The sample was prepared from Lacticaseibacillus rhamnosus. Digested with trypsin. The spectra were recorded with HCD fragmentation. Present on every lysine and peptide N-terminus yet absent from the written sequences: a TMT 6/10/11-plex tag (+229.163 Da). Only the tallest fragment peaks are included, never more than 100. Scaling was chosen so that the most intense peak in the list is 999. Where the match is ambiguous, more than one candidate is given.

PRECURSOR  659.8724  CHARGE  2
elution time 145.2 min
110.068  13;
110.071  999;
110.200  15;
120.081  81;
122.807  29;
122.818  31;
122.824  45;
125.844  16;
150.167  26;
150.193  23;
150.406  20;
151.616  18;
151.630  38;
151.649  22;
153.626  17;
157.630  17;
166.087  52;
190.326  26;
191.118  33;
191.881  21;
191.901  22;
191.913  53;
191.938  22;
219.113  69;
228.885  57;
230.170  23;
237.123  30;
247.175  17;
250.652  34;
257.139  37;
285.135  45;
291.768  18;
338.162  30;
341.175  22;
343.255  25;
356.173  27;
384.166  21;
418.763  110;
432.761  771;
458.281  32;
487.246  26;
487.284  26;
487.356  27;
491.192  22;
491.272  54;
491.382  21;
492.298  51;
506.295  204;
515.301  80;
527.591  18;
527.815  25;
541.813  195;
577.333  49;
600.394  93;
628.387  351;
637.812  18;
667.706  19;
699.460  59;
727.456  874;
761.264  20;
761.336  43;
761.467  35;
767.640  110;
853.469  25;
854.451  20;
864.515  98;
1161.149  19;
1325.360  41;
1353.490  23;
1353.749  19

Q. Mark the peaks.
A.
166.09,y1 +F
237.12,y2 +A
343.26,b1 +I
458.28,b2 +D
515.30,b3 +G
628.39,b4 +I
727.46,b5 +V
864.52,b6 +H
432.76,b6++
506.30,b7++ +F
541.81,b8++ +A
577.33,b9++ +A
219.11,y2-H2O
600.39,a4
699.46,a5
257.14,internal HF-CO
285.14,internal HF
356.17,internal HFA
110.07,Imm-H
120.08,Imm-F
230.17,intact tag

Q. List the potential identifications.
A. IDGIVHFAAF (near certain)

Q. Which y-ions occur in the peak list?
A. y1 and y2.

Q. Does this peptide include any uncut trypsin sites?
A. None present.

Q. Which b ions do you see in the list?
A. b1, b2, b3, b4, b5, b6, b7, b8 and b9.